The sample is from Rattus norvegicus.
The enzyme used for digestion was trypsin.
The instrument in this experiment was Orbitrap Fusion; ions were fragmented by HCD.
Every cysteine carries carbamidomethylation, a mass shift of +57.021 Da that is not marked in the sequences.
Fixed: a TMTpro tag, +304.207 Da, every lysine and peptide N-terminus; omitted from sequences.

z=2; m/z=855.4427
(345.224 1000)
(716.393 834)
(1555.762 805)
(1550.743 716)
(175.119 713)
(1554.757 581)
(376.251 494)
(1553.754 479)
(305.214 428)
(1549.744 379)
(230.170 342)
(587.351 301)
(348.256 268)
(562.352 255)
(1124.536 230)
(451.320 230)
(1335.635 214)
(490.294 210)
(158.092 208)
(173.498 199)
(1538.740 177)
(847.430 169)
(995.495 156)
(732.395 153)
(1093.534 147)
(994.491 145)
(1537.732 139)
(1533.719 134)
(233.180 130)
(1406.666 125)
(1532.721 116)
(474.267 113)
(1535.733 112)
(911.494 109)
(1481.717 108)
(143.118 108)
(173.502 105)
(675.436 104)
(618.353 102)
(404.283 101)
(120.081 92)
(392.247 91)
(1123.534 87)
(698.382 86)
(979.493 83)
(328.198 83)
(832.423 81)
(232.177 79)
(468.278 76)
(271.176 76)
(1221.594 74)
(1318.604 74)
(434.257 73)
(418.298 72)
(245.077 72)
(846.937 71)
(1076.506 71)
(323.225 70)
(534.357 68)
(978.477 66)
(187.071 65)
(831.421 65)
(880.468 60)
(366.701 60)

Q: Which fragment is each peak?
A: 175.119 -> y1, 345.224 -> y3, 474.267 -> y4, 587.351 -> y5, 716.393 -> y6, 831.421 -> y7, 376.251 -> b1, 490.294 -> b2, 618.353 -> b3, 732.395 -> b4, 994.491 -> b6, 1123.534 -> b7, 158.092 -> y1-17, 271.176 -> y2-17, 328.198 -> y3-17, 698.382 -> y6-18, 348.256 -> a1, 120.081 -> imm. F, 305.214 -> intact tag, 995.495 -> b6 iso1

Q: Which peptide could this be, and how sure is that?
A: ANQNFDEIEGIR
Confidence in the match: 99%